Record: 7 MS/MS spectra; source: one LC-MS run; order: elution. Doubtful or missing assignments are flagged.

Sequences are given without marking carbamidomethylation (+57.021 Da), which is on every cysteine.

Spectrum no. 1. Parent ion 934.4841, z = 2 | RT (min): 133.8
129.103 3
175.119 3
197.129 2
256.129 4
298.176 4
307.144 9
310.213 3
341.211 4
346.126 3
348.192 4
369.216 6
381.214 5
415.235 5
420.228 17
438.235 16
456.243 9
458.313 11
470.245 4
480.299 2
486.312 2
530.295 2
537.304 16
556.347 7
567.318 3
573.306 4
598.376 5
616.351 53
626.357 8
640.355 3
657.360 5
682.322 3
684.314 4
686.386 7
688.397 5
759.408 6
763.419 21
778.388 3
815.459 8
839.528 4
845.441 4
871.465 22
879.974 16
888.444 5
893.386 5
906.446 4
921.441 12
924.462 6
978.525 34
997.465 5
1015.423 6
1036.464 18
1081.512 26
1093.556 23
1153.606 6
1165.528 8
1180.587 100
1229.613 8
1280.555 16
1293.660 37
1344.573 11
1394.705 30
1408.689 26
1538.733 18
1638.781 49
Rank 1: KVTEDISDYEIDVAIR with an M+2 precursor
Confidence: 99%
Molecular formula: C81H132N20O30
Theoretical neutral mass: 1864.9418 Da
Bonds covered: 9 of 15
Taxon: Toxoplasma gondii
What each peak is:
129.103 3 unknown
175.119 3 y1
197.129 2 unknown
256.129 4 unknown
298.176 4 unknown
307.144 9 unknown
310.213 3 unknown
341.211 4 unknown
346.126 3 TED internal
348.192 4 unknown
369.216 6 unknown
381.214 5 unknown
415.235 5 unknown
420.228 17 unknown
438.235 16 unknown
456.243 9 unknown
458.313 11 y4
470.245 4 unknown
480.299 2 unknown
486.312 2 unknown
530.295 2 unknown
537.304 16 unknown
556.347 7 unknown
567.318 3 unknown
573.306 4 unknown
598.376 5 unknown
616.351 53 unknown
626.357 8 unknown
640.355 3 unknown
657.360 5 unknown
682.322 3 unknown
684.314 4 unknown
686.386 7 unknown
688.397 5 unknown
759.408 6 unknown
763.419 21 unknown
778.388 3 unknown
815.459 8 y7
839.528 4 unknown
845.441 4 unknown
871.465 22 unknown
879.974 16 unknown
888.444 5 b8
893.386 5 unknown
906.446 4 unknown
921.441 12 unknown
924.462 6 parent-H2O++
978.525 34 y8
997.465 5 unknown
1015.423 6 unknown
1036.464 18 unknown
1081.512 26 unknown
1093.556 23 y9
1153.606 6 unknown
1165.528 8 unknown
1180.587 100 y10
1229.613 8 unknown
1280.555 16 unknown
1293.660 37 y11
1344.573 11 unknown
1394.705 30 unknown
1408.689 26 y12
1538.733 18 unknown
1638.781 49 y14

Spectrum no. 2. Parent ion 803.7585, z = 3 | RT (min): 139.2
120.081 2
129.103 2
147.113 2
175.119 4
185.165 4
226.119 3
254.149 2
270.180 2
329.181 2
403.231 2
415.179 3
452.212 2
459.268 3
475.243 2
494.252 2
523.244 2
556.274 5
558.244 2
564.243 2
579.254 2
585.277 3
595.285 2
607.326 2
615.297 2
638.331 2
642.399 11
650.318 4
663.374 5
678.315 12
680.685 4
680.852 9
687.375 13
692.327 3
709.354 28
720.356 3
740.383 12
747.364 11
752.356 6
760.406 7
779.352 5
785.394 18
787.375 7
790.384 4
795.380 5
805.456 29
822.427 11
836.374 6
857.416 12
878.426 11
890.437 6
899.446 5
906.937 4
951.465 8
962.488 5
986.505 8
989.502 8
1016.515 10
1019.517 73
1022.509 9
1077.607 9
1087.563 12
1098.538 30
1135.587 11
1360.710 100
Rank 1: VLGTPQVSEHPQLAELPHWNR with an M+1 precursor
Confidence: 99%
Molecular formula: C108H166N32O31
Theoretical neutral mass: 2407.2397 Da
Bonds covered: 13 of 20
Taxon: Toxoplasma gondii
What each peak is:
120.081 2 unknown
129.103 2 unknown
147.113 2 unknown
175.119 4 y1
185.165 4 a2
226.119 3 PQ internal
254.149 2 unknown
270.180 2 b3
329.181 2 unknown
403.231 2 unknown
415.179 3 unknown
452.212 2 unknown
459.268 3 unknown
475.243 2 y3
494.252 2 unknown
523.244 2 unknown
556.274 5 unknown
558.244 2 unknown
564.243 2 unknown
579.254 2 unknown
585.277 3 unknown
595.285 2 unknown
607.326 2 unknown
615.297 2 unknown
638.331 2 unknown
642.399 11 unknown
650.318 4 unknown
663.374 5 unknown
678.315 12 PQVSEH internal
680.685 4 unknown
680.852 9 y11++
687.375 13 unknown
692.327 3 y5-NH3
709.354 28 y5
720.356 3 unknown
740.383 12 y12-H2O++
747.364 11 unknown
752.356 6 unknown
760.406 7 unknown
779.352 5 unknown
785.394 18 b15-NH3++
787.375 7 unknown
790.384 4 unknown
795.380 5 unknown
805.456 29 unknown
822.427 11 y6
836.374 6 unknown
857.416 12 y14++
878.426 11 unknown
890.437 6 unknown
899.446 5 unknown
906.937 4 y15++
951.465 8 y7
962.488 5 y16-NH3++
986.505 8 unknown
989.502 8 unknown
1016.515 10 unknown
1019.517 73 y17++
1022.509 9 y8
1077.607 9 unknown
1087.563 12 unknown
1098.538 30 y19++
1135.587 11 y9
1360.710 100 y11

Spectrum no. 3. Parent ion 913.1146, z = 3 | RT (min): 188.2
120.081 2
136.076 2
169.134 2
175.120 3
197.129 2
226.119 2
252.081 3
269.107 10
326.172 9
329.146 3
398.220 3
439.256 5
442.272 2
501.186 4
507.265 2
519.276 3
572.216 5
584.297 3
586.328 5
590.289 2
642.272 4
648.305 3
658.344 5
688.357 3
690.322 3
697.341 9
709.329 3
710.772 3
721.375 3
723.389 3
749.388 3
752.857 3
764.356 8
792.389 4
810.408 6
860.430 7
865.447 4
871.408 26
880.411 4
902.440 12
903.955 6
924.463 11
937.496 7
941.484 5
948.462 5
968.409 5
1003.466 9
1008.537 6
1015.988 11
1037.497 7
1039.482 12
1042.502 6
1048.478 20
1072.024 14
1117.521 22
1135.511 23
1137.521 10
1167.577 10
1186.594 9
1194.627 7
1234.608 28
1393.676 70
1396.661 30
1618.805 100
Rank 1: MHPVEIFYTPQPEKDYLEACIR with an M+1 precursor
Confidence: 99%
Molecular formula: C124H186N30O36S2
Theoretical neutral mass: 2735.3087 Da
Bonds covered: 11 of 21
Taxon: Toxoplasma gondii
What each peak is:
120.081 2 F immonium
136.076 2 Y immonium
169.134 2 PV-CO internal
175.120 3 y1
197.129 2 PV internal
226.119 2 PQ internal
252.081 3 unknown
269.107 10 b2
326.172 9 PVE internal
329.146 3 unknown
398.220 3 unknown
439.256 5 PVEI internal
442.272 2 unknown
501.186 4 unknown
507.265 2 unknown
519.276 3 y4
572.216 5 unknown
584.297 3 y9++
586.328 5 unknown
590.289 2 unknown
642.272 4 unknown
648.305 3 y5
658.344 5 unknown
688.357 3 unknown
690.322 3 unknown
697.341 9 y11++
709.329 3 unknown
710.772 3 unknown
721.375 3 unknown
723.389 3 unknown
749.388 3 PVEIFY internal
752.857 3 y12-NH3++
764.356 8 unknown
792.389 4 unknown
810.408 6 unknown
860.430 7 y14++
865.447 4 unknown
871.408 26 unknown
880.411 4 unknown
902.440 12 unknown
903.955 6 unknown
924.463 11 y7
937.496 7 unknown
941.484 5 unknown
948.462 5 unknown
968.409 5 unknown
1003.466 9 unknown
1008.537 6 unknown
1015.988 11 unknown
1037.497 7 unknown
1039.482 12 y8
1042.502 6 unknown
1048.478 20 unknown
1072.024 14 y17++
1117.521 22 unknown
1135.511 23 unknown
1137.521 10 unknown
1167.577 10 y9
1186.594 9 unknown
1194.627 7 unknown
1234.608 28 y20++
1393.676 70 y11
1396.661 30 unknown
1618.805 100 y13

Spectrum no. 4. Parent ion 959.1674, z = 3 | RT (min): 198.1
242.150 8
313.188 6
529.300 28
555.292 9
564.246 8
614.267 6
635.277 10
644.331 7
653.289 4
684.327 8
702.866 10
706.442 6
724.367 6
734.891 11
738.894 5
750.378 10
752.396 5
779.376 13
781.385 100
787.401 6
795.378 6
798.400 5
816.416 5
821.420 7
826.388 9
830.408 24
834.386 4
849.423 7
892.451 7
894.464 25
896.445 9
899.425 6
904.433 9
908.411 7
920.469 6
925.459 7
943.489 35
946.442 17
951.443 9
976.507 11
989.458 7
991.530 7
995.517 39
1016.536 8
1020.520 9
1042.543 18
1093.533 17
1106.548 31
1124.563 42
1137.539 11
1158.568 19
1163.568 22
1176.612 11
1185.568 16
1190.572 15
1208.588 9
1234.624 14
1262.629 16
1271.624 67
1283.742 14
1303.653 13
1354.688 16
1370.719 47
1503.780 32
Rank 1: LQAALEQEHLVDGVVFETLPEHAEAK with an M+2 precursor
Confidence: 99%
Molecular formula: C128H201N33O42
Theoretical neutral mass: 2872.4607 Da
Bonds covered: 13 of 25
Taxon: Toxoplasma gondii
What each peak is:
242.150 8 b2
313.188 6 b3
529.300 28 unknown
555.292 9 y5
564.246 8 PEHAE internal
614.267 6 unknown
635.277 10 PEHAEA internal
644.331 7 unknown
653.289 4 unknown
684.327 8 y6
702.866 10 b13++
706.442 6 unknown
724.367 6 unknown
734.891 11 unknown
738.894 5 unknown
750.378 10 unknown
752.396 5 b14++
779.376 13 unknown
781.385 100 y7
787.401 6 unknown
795.378 6 unknown
798.400 5 unknown
816.416 5 unknown
821.420 7 y15++
826.388 9 unknown
830.408 24 unknown
834.386 4 unknown
849.423 7 unknown
892.451 7 unknown
894.464 25 y8
896.445 9 unknown
899.425 6 unknown
904.433 9 unknown
908.411 7 unknown
920.469 6 unknown
925.459 7 unknown
943.489 35 unknown
946.442 17 unknown
951.443 9 unknown
976.507 11 unknown
989.458 7 unknown
991.530 7 unknown
995.517 39 y9
1016.536 8 unknown
1020.520 9 b9
1042.543 18 unknown
1093.533 17 unknown
1106.548 31 y10-H2O
1124.563 42 y10
1137.539 11 unknown
1158.568 19 unknown
1163.568 22 unknown
1176.612 11 unknown
1185.568 16 unknown
1190.572 15 unknown
1208.588 9 unknown
1234.624 14 unknown
1262.629 16 unknown
1271.624 67 y11
1283.742 14 unknown
1303.653 13 unknown
1354.688 16 unknown
1370.719 47 y12
1503.780 32 b14

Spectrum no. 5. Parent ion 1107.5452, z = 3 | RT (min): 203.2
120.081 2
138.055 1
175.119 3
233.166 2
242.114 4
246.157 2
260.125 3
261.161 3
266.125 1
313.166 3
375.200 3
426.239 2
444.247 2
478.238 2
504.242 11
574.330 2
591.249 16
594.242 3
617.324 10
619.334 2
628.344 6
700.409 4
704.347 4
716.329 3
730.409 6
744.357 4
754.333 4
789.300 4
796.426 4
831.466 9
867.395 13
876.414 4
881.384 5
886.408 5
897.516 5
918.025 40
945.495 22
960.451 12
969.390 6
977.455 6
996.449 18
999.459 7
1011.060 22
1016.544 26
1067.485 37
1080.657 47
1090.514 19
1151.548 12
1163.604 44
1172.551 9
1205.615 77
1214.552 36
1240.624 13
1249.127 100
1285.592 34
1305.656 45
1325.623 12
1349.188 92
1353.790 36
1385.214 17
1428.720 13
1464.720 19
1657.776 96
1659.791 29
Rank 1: GFSGDSASLSGGCDADRPLDTATPGILVQNALR with an M+2 precursor
Confidence: 90%
Molecular formula: C138H224N42O51S
Theoretical neutral mass: 3317.5946 Da
Bonds covered: 10 of 32
Taxon: Toxoplasma gondii
What each peak is:
120.081 2 F immonium
138.055 1 unknown
175.119 3 y1
233.166 2 unknown
242.114 4 unknown
246.157 2 unknown
260.125 3 unknown
261.161 3 unknown
266.125 1 unknown
313.166 3 unknown
375.200 3 unknown
426.239 2 unknown
444.247 2 unknown
478.238 2 unknown
504.242 11 unknown
574.330 2 unknown
591.249 16 unknown
594.242 3 unknown
617.324 10 unknown
619.334 2 unknown
628.344 6 unknown
700.409 4 y6
704.347 4 unknown
716.329 3 unknown
730.409 6 unknown
744.357 4 unknown
754.333 4 unknown
789.300 4 unknown
796.426 4 unknown
831.466 9 y16-NH3++
867.395 13 unknown
876.414 4 unknown
881.384 5 unknown
886.408 5 unknown
897.516 5 unknown
918.025 40 y17++
945.495 22 unknown
960.451 12 unknown
969.390 6 unknown
977.455 6 unknown
996.449 18 unknown
999.459 7 unknown
1011.060 22 y19++
1016.544 26 unknown
1067.485 37 unknown
1080.657 47 y10
1090.514 19 unknown
1151.548 12 unknown
1163.604 44 unknown
1172.551 9 unknown
1205.615 77 y23++
1214.552 36 unknown
1240.624 13 y24-NH3++
1249.127 100 y24++
1285.592 34 unknown
1305.656 45 y25++
1325.623 12 unknown
1349.188 92 y26++
1353.790 36 y13
1385.214 17 unknown
1428.720 13 unknown
1464.720 19 unknown
1657.776 96 unknown
1659.791 29 unknown

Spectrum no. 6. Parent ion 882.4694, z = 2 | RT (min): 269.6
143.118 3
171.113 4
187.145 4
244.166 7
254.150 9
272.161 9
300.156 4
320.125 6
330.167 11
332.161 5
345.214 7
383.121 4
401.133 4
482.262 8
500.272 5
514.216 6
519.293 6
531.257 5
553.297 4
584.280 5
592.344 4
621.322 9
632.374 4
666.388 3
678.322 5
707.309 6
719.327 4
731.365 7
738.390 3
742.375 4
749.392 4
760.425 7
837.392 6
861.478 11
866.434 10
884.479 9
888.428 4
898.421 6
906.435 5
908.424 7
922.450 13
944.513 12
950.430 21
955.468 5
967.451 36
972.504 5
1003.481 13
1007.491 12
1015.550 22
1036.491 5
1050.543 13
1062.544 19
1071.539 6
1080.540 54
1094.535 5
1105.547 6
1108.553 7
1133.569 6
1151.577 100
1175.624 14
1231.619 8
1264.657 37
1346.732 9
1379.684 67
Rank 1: GITIDIALW(+31.99)QFETPK
Confidence: 90%
Molecular formula: C82H126N18O25
Theoretical neutral mass: 1762.9142 Da
Bonds covered: 11 of 14
Taxon: Toxoplasma gondii
What each peak is:
143.118 3 a2
171.113 4 b2
187.145 4 unknown
244.166 7 y2
254.150 9 b3-H2O
272.161 9 b3
300.156 4 DIA internal
320.125 6 unknown
330.167 11 TID internal
332.161 5 LW(+31.99) internal
345.214 7 y3
383.121 4 unknown
401.133 4 unknown
482.262 8 b5-H2O
500.272 5 b5
514.216 6 unknown
519.293 6 unknown
531.257 5 ALW(+31.99)Q internal
553.297 4 unknown
584.280 5 unknown
592.344 4 unknown
621.322 9 y5
632.374 4 unknown
666.388 3 b7-H2O
678.322 5 unknown
707.309 6 unknown
719.327 4 unknown
731.365 7 unknown
738.390 3 unknown
742.375 4 unknown
749.392 4 unknown
760.425 7 unknown
837.392 6 unknown
861.478 11 unknown
866.434 10 unknown
884.479 9 unknown
888.428 4 unknown
898.421 6 unknown
906.435 5 unknown
908.424 7 unknown
922.450 13 unknown
944.513 12 unknown
950.430 21 y7-NH3
955.468 5 unknown
967.451 36 y7
972.504 5 unknown
1003.481 13 unknown
1007.491 12 unknown
1015.550 22 b9
1036.491 5 unknown
1050.543 13 unknown
1062.544 19 unknown
1071.539 6 unknown
1080.540 54 y8
1094.535 5 unknown
1105.547 6 unknown
1108.553 7 unknown
1133.569 6 y9-H2O
1151.577 100 y9
1175.624 14 unknown
1231.619 8 unknown
1264.657 37 y10
1346.732 9 unknown
1379.684 67 y11

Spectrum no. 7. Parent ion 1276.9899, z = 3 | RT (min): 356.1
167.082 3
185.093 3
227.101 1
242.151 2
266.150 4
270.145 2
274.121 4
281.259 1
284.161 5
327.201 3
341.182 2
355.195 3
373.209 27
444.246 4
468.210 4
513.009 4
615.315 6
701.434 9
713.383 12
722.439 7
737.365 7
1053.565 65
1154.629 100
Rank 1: RLLPLEAMETPEFLQLQN(+0.98)EISSSLSTGQPTAAPSVA with an M+2 precursor
Confidence: 30%
Next best: RLLPLEAMETPEFLQLQNEISSSLSTGQPTAAPSVA with an M+3 precursor [10%]; RLLPLEAMETPEFLQLQNEISSSLSTGQ(+0.98)PTAAPSVA with an M+2 precursor [5%]; RLLPLEAMETPEFLQ(+0.98)LQNEISSSLSTGQPTAAPSVA with an M+2 precursor [5%]; something unlisted [50%]
Either deamidation, or the instrument picked a heavier isotope.
What each peak is, assuming the first:
167.082 3 PS-H2O internal
185.093 3 PS internal
227.101 1 PE internal
242.151 2 LQ internal
266.150 4 PSV-H2O internal
270.145 2 PTA internal
274.121 4 unknown
281.259 1 unknown
284.161 5 PSV internal
327.201 3 unknown
341.182 2 PTAA internal
355.195 3 y4-H2O
373.209 27 y4
444.246 4 y5
468.210 4 unknown
513.009 4 unknown
615.315 6 PEFLQ internal
701.434 9 unknown
713.383 12 y8
722.439 7 unknown
737.365 7 unknown
1053.565 65 unknown
1154.629 100 b10

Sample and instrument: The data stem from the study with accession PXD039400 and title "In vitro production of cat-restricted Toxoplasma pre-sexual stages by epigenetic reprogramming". Species in the dataset: Homo sapiens and Toxoplasma gondii RH. Sample conditions: strain: RH AP2XII-1 mAID / AP2XI-2 mAID; material: infected human foreskin fibroblast cells; genotype: AP2XII-1 and AP2XI-2 conditional double knockdown (auxin-inducible degron); treatment: indole-3-acetic acid (AP2 depletion); time: 48 h; medium: DMEM with 10% fetal bovine serum. Digestion protease: trypsin. MS instrument: Q Exactive HF.